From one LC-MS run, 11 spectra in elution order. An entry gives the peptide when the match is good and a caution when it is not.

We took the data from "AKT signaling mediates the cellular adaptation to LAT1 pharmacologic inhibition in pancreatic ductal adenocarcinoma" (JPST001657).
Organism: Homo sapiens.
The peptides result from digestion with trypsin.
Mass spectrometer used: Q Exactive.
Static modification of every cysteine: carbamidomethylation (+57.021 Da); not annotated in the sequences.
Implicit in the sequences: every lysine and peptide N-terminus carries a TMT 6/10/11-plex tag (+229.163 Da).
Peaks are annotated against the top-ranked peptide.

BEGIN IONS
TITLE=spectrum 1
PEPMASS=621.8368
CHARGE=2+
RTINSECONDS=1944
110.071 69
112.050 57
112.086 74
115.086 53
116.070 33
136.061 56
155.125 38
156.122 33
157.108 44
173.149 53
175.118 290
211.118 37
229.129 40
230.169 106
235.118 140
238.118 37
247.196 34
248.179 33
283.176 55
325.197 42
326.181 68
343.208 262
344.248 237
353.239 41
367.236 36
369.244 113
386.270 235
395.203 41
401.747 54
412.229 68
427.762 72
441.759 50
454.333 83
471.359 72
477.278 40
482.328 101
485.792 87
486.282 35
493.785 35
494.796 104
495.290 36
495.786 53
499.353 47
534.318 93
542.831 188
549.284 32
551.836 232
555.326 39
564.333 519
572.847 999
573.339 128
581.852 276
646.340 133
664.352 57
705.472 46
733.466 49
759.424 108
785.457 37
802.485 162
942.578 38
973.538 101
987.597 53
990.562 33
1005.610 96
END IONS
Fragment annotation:
| m/z | ion |
|---|---|
| 175.118 | y1 +R |
| 343.208 | y3 +PA |
| 386.270 | b1 +R |
| 499.353 | b2 +I |
| 733.466 | b4 +PH |
| 367.236 | b4^2 |
| 157.108 | y1-18 |
| 229.129 | y2-17 |
| 325.197 | y3-18 |
| 326.181 | y3-17 |
| 412.229 | y4-98 |
| 549.284 | y5-98 |
| 646.340 | y6-98 |
| 759.424 | y7-98 |
| 482.328 | b2-17 |
| 802.485 | b5-98 |
| 401.747 | b5-98^2 |
| 485.792 | b7-98^2 |
| 471.359 | a2 |
| 705.472 | a4 |
| 572.847 | precursor-98^2 |
| 235.118 | int. PH |
| 110.071 | Imm-H |
| 112.086 | Imm-R-17 |
| 230.169 | intact tag |
Rank 1: RIPHS(ph)PAR (99%)
Precursor mass error: -0.5 ppm
Intensity explained: 50%
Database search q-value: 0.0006
Organism: Homo sapiens
Precursor neutral mass: 1241.659 Da

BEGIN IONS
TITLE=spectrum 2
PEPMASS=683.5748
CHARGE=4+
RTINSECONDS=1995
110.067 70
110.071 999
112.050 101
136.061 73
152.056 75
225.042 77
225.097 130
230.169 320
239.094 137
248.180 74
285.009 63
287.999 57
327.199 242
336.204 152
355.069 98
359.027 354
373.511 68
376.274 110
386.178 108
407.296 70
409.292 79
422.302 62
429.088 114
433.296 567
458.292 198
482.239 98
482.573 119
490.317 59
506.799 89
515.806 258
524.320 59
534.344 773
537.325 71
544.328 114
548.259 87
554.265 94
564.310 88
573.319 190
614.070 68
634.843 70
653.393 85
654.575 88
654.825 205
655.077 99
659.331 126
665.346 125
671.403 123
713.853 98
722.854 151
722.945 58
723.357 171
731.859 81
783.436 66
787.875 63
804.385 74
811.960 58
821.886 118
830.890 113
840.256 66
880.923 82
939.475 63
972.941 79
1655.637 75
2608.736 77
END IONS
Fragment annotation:
| m/z | ion |
|---|---|
| 376.274 | y1 +K |
| 433.296 | y2 +G |
| 534.344 | y3 +T |
| 671.403 | y4 +H |
| 336.204 | y4^2 |
| 458.292 | b4^2 |
| 515.806 | b5^2 +D |
| 573.319 | b6^2 +D |
| 653.393 | y4-18 |
| 327.199 | y4-18^2 |
| 506.799 | b5-18^2 |
| 564.310 | b6-18^2 |
| 665.346 | b8-98^2 |
| 722.854 | b9-98^2 |
| 830.890 | b11-98^2 |
| 225.097 | int. SH |
| 110.071 | Imm-H |
| 230.169 | intact tag |
| 723.357 | b9-98^2 iso1 |
Rank 1: GRKDDDS(ph)DDESQSSHTGK (95%)
Precursor mass error: -0.1 ppm
Intensity explained: 54%
Organism: Homo sapiens
Precursor neutral mass: 2730.270 Da

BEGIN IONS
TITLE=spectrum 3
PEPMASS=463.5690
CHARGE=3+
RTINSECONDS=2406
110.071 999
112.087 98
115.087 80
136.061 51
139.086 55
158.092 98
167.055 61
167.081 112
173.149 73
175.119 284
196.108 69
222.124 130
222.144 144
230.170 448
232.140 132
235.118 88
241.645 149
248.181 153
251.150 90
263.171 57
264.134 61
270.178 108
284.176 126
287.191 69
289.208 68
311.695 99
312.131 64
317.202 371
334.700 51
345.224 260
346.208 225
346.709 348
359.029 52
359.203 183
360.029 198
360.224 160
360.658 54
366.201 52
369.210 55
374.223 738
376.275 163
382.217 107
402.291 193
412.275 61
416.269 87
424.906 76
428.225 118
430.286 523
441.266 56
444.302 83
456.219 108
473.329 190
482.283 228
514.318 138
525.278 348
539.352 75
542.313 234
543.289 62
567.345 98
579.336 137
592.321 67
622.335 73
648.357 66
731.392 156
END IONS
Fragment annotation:
| m/z | ion |
|---|---|
| 175.119 | y1 +R |
| 232.140 | y2 +G |
| 345.224 | y3 +L |
| 482.283 | y4 +H |
| 241.645 | y4^2 |
| 579.336 | y5 +P |
| 287.191 | b1 +G |
| 374.223 | b2 +S |
| 542.313 | b4 +PA |
| 158.092 | y1-17 |
| 648.357 | y6-98 |
| 514.318 | a4 |
| 110.071 | Imm-H |
| 112.087 | Imm-R-17 |
| 230.170 | intact tag |
Rank 1: GSPATS(ph)PHLGR (95%)
Precursor mass error: +2.8 ppm
Intensity explained: 40%
Organism: Homo sapiens
Precursor neutral mass: 1387.685 Da

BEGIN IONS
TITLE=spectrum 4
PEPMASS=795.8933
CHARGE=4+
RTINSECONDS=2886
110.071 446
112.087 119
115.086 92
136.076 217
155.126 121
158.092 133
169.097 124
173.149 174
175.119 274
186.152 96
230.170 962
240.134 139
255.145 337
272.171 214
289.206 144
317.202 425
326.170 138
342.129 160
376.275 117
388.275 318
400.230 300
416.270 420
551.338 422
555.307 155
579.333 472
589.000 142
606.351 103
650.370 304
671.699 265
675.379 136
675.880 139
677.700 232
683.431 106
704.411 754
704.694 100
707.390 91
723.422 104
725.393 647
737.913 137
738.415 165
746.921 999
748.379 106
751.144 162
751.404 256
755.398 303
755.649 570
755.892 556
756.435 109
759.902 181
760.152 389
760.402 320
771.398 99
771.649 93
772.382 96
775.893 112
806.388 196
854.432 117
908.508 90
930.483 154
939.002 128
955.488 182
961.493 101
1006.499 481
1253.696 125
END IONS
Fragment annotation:
| m/z | ion |
|---|---|
| 175.119 | y1 +R |
| 272.171 | y2 +P |
| 400.230 | y3 +Q |
| 725.393 | y6 +PVE |
| 854.432 | y7 +E |
| 606.351 | y8^2 +K |
| 704.411 | y10^2 +PV |
| 317.202 | b1 +S |
| 416.270 | b2 +V |
| 579.333 | b3 +Y |
| 650.370 | b4 +A |
| 158.092 | y1-17 |
| 255.145 | y2-17 |
| 1006.499 | b8-64 |
| 289.206 | a1 |
| 388.275 | a2 |
| 551.338 | a3 |
| 771.398 | precursor-98^4 |
| 326.170 | int. EPV |
| 683.431 | int. PVKE |
| 110.071 | Imm-H |
| 112.087 | Imm-R-17 |
| 136.076 | Imm-Y |
| 230.170 | intact tag |
| 771.649 | precursor-98^4 iso1 |
Rank 1: SVYATM(ox)GDHENRS(ph)PVKEPVEQPR (95%)
Precursor mass error: -1.1 ppm
Intensity explained: 51%
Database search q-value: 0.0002
Organism: Homo sapiens
Precursor neutral mass: 3179.544 Da

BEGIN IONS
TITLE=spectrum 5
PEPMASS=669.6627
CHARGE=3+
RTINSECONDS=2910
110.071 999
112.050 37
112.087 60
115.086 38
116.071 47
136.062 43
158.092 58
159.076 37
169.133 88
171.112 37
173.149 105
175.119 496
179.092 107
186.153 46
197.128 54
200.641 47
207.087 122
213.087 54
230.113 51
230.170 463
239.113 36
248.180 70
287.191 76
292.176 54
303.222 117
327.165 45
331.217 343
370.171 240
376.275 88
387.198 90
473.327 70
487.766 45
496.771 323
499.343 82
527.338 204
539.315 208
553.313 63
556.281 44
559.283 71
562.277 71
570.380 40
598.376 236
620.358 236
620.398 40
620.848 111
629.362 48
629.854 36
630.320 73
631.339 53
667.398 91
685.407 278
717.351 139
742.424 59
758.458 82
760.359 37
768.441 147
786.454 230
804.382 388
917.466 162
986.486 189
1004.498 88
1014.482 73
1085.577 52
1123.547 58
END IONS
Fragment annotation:
| m/z | ion |
|---|---|
| 175.119 | y1 +R |
| 387.198 | y3 +PD |
| 559.283 | y5 +AT |
| 630.320 | y6 +A |
| 717.351 | y7 +S |
| 804.382 | y8 +S |
| 917.466 | y9 +I |
| 331.217 | b1 +T |
| 527.338 | b3 +PV |
| 598.376 | b4 +A |
| 685.407 | b5 +S |
| 786.454 | b6 +T |
| 158.092 | y1-17 |
| 370.171 | y3-17 |
| 986.486 | y10-98 |
| 1123.547 | y11-98 |
| 562.277 | y11-98^2 |
| 667.398 | b5-18 |
| 768.441 | b6-18 |
| 496.771 | b8-98^2 |
| 553.313 | b9-98^2 |
| 303.222 | a1 |
| 499.343 | a3 |
| 570.380 | a4 |
| 758.458 | a6 |
| 159.076 | int. AS |
| 169.133 | int. PV-28 |
| 171.112 | int. VA |
| 197.128 | int. PV |
| 213.087 | int. PD |
| 230.113 | int. SAA |
| 239.113 | int. TH |
| 110.071 | Imm-H |
| 112.087 | Imm-R-17 |
| 230.170 | intact tag |
Rank 1: TPVASTHS(ph)ISSAATPDR (99%)
Precursor mass error: -0.5 ppm
Intensity explained: 74%
Organism: Homo sapiens
Precursor neutral mass: 2005.966 Da

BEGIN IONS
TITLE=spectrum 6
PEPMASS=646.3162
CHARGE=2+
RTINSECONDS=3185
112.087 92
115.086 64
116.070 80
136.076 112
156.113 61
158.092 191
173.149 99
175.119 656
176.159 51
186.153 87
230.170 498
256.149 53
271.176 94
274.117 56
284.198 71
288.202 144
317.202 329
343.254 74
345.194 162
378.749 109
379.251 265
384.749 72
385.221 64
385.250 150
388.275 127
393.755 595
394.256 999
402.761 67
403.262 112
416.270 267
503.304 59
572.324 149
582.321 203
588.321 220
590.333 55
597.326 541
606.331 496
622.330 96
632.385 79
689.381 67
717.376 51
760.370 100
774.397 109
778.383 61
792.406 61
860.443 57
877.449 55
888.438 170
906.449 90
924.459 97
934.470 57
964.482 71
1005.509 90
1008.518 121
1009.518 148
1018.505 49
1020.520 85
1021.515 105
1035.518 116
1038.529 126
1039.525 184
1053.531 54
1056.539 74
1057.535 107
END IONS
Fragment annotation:
| m/z | ion |
|---|---|
| 175.119 | y1 +R |
| 288.202 | y2 +I |
| 622.330 | y5 +YGN |
| 317.202 | b1 +S |
| 416.270 | b2 +V |
| 503.304 | b3 +S |
| 158.092 | y1-17 |
| 271.176 | y2-17 |
| 385.221 | y3-17 |
| 778.383 | y7-98 |
| 877.449 | y8-98 |
| 572.324 | b4-98 |
| 792.406 | b6-98 |
| 906.449 | b7-98 |
| 388.275 | a2 |
| 597.326 | precursor-98^2 |
| 112.087 | Imm-R-17 |
| 136.076 | Imm-Y |
| 230.170 | intact tag |
Rank 1: SVSS(ph)YGNIR (95%)
Precursor mass error: +0.5 ppm
Intensity explained: 37%
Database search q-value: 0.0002
Organism: Homo sapiens
Precursor neutral mass: 1290.618 Da

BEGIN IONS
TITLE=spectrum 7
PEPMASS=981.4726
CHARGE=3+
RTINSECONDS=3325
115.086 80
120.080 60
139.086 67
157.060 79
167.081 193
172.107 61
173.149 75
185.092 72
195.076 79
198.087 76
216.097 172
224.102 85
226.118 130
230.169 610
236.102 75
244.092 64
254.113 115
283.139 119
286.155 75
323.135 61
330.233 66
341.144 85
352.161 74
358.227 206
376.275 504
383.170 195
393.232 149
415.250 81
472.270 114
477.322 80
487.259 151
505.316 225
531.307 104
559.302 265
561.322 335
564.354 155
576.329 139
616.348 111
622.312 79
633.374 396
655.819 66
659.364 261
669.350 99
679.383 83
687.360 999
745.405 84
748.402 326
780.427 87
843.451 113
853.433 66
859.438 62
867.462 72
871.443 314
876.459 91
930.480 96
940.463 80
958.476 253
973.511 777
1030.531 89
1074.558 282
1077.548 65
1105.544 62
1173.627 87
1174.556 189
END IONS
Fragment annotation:
| m/z | ion |
|---|---|
| 376.275 | y1 +K |
| 505.316 | y2 +E |
| 633.374 | y3 +Q |
| 748.402 | y4 +D |
| 876.459 | y5 +Q |
| 973.511 | y6 +P |
| 487.259 | y6^2 |
| 1074.558 | y7 +T |
| 1173.627 | y8 +V |
| 358.227 | b1 +Q |
| 415.250 | b2 +G |
| 472.270 | b3 +G |
| 559.302 | b4 +S |
| 687.360 | b5 +Q |
| 871.443 | b7 +PS |
| 958.476 | b8 +S |
| 1105.544 | b9 +F |
| 616.348 | y3-17 |
| 859.438 | y5-17 |
| 669.350 | b5-18 |
| 853.433 | b7-18 |
| 940.463 | b8-18 |
| 1174.556 | b10-98 |
| 330.233 | a1 |
| 531.307 | a4 |
| 659.364 | a5 |
| 843.451 | a7 |
| 930.480 | a8 |
| 1077.548 | a9 |
| 167.081 | int. PS-18 |
| 185.092 | int. PS |
| 198.087 | int. SQ-18 |
| 216.097 | int. SQ |
| 226.118 | int. QP |
| 244.092 | int. QD |
| 283.139 | int. PGQ |
| 341.144 | int. PQD |
| 120.080 | Imm-F |
| 230.169 | intact tag |
Rank 1: QGGSQPSSFS(ph)PGQSQVTPQDQEK (95%)
Precursor mass error: +3.4 ppm
Intensity explained: 76%
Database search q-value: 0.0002
Organism: Homo sapiens
Precursor neutral mass: 2941.396 Da

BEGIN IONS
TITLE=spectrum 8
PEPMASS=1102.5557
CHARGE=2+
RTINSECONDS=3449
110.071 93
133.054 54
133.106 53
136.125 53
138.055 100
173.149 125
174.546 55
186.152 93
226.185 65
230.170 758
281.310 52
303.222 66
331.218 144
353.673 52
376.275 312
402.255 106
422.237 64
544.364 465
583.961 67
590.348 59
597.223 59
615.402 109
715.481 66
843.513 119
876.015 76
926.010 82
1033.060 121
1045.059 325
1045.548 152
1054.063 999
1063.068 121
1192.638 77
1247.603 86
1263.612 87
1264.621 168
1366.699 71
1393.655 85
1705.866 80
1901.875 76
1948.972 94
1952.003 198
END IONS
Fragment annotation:
| m/z | ion |
|---|---|
| 376.275 | y1 +K |
| 544.364 | y3 +PA |
| 615.402 | y4 +A |
| 843.513 | y6 +EV |
| 331.218 | b1 +T |
| 402.255 | b2 +A |
| 1263.612 | b10-98 |
| 303.222 | a1 |
| 230.170 | intact tag |
Rank 1: TAS(ph)FSESRADEVAPAK (45%) / TASFS(ph)ESRADEVAPAK (25%) / TASFSES(ph)RADEVAPAK (20%)
Organism: Homo sapiens
Precursor neutral mass: 2203.097 Da

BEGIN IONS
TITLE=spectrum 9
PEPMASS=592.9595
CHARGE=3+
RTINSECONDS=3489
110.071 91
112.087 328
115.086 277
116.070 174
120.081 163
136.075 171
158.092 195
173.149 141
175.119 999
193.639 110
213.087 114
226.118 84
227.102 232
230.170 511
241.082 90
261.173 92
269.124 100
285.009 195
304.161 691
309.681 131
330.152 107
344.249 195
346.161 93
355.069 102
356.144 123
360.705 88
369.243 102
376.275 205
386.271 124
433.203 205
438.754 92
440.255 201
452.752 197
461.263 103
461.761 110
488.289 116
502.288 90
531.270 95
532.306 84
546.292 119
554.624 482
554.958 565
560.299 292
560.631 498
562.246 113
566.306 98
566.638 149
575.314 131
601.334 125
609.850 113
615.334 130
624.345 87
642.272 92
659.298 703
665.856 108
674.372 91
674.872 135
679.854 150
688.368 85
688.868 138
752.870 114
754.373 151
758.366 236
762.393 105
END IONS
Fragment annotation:
| m/z | ion |
|---|---|
| 175.119 | y1 +R |
| 304.161 | y2 +E |
| 433.203 | y3 +E |
| 562.246 | y4 +E |
| 659.298 | y5 +P |
| 330.152 | y5^2 |
| 758.366 | y6 +V |
| 531.270 | y8^2 +FR |
| 386.271 | b1 +R |
| 193.639 | b1^2 |
| 158.092 | y1-17 |
| 642.272 | y5-17 |
| 532.306 | b2-17 |
| 309.681 | b3-98^2 |
| 461.263 | b5-98^2 |
| 688.368 | b9-98^2 |
| 560.299 | precursor-98^3 |
| 356.144 | int. PEE |
| 112.087 | Imm-R-17 |
| 120.081 | Imm-F |
| 136.075 | Imm-Y |
| 230.170 | intact tag |
| 461.761 | b5-98^2 iso1 |
| 560.631 | precursor-98^3 iso1 |
| 688.868 | b9-98^2 iso1 |
Rank 1: RYS(ph)FRVPEEER (99%)
Precursor mass error: +0.4 ppm
Intensity explained: 52%
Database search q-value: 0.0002
Organism: Homo sapiens
Precursor neutral mass: 1775.857 Da

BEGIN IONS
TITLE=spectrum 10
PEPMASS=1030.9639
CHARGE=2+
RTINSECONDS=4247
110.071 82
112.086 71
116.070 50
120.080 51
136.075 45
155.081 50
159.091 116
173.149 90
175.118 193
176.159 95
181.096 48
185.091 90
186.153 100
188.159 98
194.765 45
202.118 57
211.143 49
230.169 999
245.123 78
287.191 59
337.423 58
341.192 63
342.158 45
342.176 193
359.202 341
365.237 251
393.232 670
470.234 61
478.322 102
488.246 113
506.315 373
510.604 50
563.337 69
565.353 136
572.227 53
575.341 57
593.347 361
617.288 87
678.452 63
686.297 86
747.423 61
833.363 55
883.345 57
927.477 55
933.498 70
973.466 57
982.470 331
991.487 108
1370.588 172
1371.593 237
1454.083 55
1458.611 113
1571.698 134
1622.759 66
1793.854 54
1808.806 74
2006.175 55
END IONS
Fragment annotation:
| m/z | ion |
|---|---|
| 175.118 | y1 +R |
| 359.202 | y3 +PS |
| 488.246 | y4 +E |
| 617.288 | y5 +E |
| 833.363 | y7 +SE |
| 393.232 | b1 +Y |
| 506.315 | b2 +L |
| 593.347 | b3 +S |
| 747.423 | b5 +PG |
| 933.498 | b6 +W |
| 245.123 | y2-17 |
| 341.192 | y3-18 |
| 342.176 | y3-17 |
| 470.234 | y4-18 |
| 1370.588 | y13-98 |
| 575.341 | b3-18 |
| 365.237 | a1 |
| 478.322 | a2 |
| 565.353 | a3 |
| 155.081 | int. PG |
| 185.091 | int. SP |
| 112.086 | Imm-R-17 |
| 136.075 | Imm-Y |
| 159.091 | Imm-W |
| 230.169 | intact tag |
| 1371.593 | y13-98 iso1 |
Rank 1: YLSPGWGS(ph)ASEEEPSR (95%)
Precursor mass error: +2.0 ppm
Intensity explained: 68%
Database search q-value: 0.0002
Organism: Homo sapiens
Precursor neutral mass: 2059.913 Da

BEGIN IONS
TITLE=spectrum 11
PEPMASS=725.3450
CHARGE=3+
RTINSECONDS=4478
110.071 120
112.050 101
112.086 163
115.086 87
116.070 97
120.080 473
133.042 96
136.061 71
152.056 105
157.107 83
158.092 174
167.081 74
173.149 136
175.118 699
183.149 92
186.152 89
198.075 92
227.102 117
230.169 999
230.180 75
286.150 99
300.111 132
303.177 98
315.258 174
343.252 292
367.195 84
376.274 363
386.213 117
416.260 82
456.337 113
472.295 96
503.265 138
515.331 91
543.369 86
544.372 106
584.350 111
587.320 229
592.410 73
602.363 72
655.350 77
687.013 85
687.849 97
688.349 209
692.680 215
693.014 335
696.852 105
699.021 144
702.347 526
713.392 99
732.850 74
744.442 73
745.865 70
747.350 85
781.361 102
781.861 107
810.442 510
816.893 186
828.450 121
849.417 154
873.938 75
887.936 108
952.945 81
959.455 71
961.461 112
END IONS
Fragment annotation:
| m/z | ion |
|---|---|
| 175.118 | y1 +R |
| 303.177 | y2 +Q |
| 416.260 | y3 +L |
| 515.331 | y4 +V |
| 343.252 | b1 +L |
| 472.295 | b2 +E |
| 587.320 | b3 +D |
| 702.347 | b4 +D |
| 849.417 | b5 +F |
| 157.107 | y1-18 |
| 158.092 | y1-17 |
| 286.150 | y2-17 |
| 584.350 | y5-98 |
| 713.392 | y6-98 |
| 810.442 | y7-98 |
| 687.849 | y11-98^2 |
| 781.361 | b11-98^2 |
| 315.258 | a1 |
| 692.680 | precursor-98^3 |
| 227.102 | int. PE |
| 112.086 | Imm-R-17 |
| 120.080 | Imm-F |
| 133.042 | Imm-C(cam) |
| 230.169 | intact tag |
| 693.014 | precursor-98^3 iso1 |
| 781.861 | b11-98^2 iso1 |
Rank 1: LEDDFTCRPES(ph)VLQR (70%) / LEDDFT(ph)CRPESVLQR (25%)
Organism: Homo sapiens
Precursor neutral mass: 2173.013 Da